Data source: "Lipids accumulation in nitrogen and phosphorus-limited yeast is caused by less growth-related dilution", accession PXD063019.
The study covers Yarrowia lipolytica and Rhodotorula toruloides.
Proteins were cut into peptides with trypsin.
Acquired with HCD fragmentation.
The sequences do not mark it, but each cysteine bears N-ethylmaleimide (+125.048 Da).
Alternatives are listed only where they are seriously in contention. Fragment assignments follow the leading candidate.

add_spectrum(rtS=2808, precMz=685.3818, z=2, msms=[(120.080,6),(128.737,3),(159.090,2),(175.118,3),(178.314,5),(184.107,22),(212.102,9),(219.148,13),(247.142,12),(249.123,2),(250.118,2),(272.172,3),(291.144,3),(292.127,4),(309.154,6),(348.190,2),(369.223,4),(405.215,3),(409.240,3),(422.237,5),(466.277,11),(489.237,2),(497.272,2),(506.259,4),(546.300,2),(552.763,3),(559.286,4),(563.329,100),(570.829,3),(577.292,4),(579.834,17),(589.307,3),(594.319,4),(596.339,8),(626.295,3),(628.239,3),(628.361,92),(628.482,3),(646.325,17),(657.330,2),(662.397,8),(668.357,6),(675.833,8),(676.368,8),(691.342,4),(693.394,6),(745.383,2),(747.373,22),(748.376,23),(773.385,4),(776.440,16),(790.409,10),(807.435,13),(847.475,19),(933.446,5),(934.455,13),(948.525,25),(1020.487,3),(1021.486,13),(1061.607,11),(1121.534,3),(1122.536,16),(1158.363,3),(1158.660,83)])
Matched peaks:
y1 +R	175.118
y2 +P	272.172
y3 +P	369.223
y4 +P	466.277
y5 +P	563.329
y6 +V	662.397
y7 +N	776.440
y8 +A	847.475
y9 +T	948.525
y10 +L	1061.607
y11 +P	1158.660
y11++	579.834
y12++ +P	628.361
b2 +NP	212.102
b3 +P	309.154
b4 +L	422.237
b6 +TA	594.319
b8 +NV	807.435
y5-NH3	546.300
y11-H2O++	570.829
b3-H2O	291.144
b3-NH3	292.127
b4-NH3	405.215
b5-NH3	506.259
b6-NH3	577.292
b7-NH3	691.342
b8-NH3	790.409
a2	184.107
PPLT internal	409.240
PLTAN internal	497.272
PLTANV internal	596.339
What it could be: {"NPPLTANVPPPPR": "confident, 99%"}
Calculated monoisotopic mass: 1368.7514 Da | Bonds covered: 12 of 12 | Neutral mass: 1368.749 Da | Order not fixed by the main ion series: none
Probable second peptide in the scan: VFTSWTGGGAAASR (2+), giving b2 247.142, b3 348.190, y7 589.307, y8 646.325, y9 747.373, y10 933.446, y11 1020.487, y12 1121.534